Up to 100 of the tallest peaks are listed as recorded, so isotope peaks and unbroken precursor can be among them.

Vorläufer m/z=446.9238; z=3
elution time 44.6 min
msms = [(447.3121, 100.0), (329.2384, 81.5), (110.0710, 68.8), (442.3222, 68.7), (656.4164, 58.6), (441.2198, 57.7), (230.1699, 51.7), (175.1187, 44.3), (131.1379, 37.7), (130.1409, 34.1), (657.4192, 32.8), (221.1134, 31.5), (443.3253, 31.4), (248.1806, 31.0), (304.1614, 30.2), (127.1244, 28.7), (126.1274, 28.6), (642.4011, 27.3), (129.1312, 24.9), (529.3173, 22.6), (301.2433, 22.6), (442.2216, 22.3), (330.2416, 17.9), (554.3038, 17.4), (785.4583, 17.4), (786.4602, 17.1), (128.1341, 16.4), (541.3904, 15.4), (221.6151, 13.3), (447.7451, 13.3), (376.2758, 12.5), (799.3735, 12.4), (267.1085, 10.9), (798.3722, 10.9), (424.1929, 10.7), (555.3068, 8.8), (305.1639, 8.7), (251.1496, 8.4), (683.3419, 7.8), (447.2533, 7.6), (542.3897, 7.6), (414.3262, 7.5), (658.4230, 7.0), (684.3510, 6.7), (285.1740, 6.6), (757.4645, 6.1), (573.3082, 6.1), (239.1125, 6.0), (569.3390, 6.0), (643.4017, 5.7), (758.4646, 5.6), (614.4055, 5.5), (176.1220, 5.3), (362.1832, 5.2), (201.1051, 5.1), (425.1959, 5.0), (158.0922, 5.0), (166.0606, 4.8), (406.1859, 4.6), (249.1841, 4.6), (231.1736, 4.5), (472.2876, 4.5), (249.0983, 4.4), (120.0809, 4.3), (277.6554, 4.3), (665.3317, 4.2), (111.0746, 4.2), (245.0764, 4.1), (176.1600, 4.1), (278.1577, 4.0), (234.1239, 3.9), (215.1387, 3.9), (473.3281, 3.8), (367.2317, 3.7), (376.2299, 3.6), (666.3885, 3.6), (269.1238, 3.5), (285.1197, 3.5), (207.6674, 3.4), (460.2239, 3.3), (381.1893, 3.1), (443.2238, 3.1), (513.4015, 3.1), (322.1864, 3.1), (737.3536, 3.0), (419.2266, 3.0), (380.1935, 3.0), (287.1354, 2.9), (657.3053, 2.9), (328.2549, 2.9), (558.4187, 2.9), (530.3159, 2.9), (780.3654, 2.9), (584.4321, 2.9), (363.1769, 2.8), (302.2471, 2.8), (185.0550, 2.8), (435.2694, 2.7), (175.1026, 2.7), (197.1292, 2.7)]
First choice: [TMT6plex]-VIVDEIHER
Reliability: 99%
PTMs: a TMT 6/10/11-plex tag on the N-terminus
Formula: C56[13C]4H100N15[15N]O18
Theoretical neutral mass: 1337.7506 Da
Error: -0.8 ppm
Intensity explained: 74%
Peptide ends: one end was not made by the enzyme
Peak identities: 110.0710 = imm. H, 111.0746 = imm. H isotope, 126.1274 = tag reporter, 127.1244 = tag reporter, 128.1341 = tag reporter, 129.1312 = tag reporter, 130.1409 = tag reporter, 131.1379 = tag reporter, 158.0922 = y(1)-NH3, 175.1187 = y(1), 176.1220 = y(1) isotope, 221.1134 = y(3)(2+), 221.6151 = y(3)(2+) isotope, 230.1699 = whole tag, 231.1736 = whole tag isotope, 239.1125 = int. HE-CO, 245.0764 = int. DE, 249.0983 = int. HE-H2O, 251.1496 = int. IH, 267.1085 = int. HE, 277.6554 = y(4)(2+), 287.1354 = y(2)-NH3, 301.2433 = a(1), 302.2471 = a(1) isotope, 304.1614 = y(2), 305.1639 = y(2) isotope, 329.2384 = b(1), 330.2416 = b(1) isotope, 362.1832 = int. EIH-H2O, 380.1935 = int. EIH, 414.3262 = a(2), 424.1929 = y(3)-NH3, 425.1959 = y(3)-NH3 isotope, 441.2198 = y(3), 442.2216 = y(3) isotope, 442.3222 = b(2), 443.2238 = y(3) 2nd isotope, 443.3253 = b(2) isotope, 541.3904 = b(3), 542.3897 = b(3) isotope, 554.3038 = y(4), 555.3068 = y(4) isotope, 656.4164 = b(4), 657.4192 = b(4) isotope, 658.4230 = b(4) 2nd isotope, 665.3317 = y(5)-H2O, 683.3419 = y(5), 684.3510 = y(5) isotope, 757.4645 = a(5), 758.4646 = a(5) isotope, 780.3654 = y(6)-H2O, 785.4583 = b(5), 786.4602 = b(5) isotope, 798.3722 = y(6)

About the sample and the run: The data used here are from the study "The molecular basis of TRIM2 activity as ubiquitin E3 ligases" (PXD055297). Species listed for the study: Homo sapiens and Mus musculus. Recorded for this sample: method: TMT isobaric labelling, high pH reversed-phase fractionation, nanoLC-MS/MS DDA; fraction: fraction 7. Proteins were digested with trypsin. Note that fragmentation was by HCD.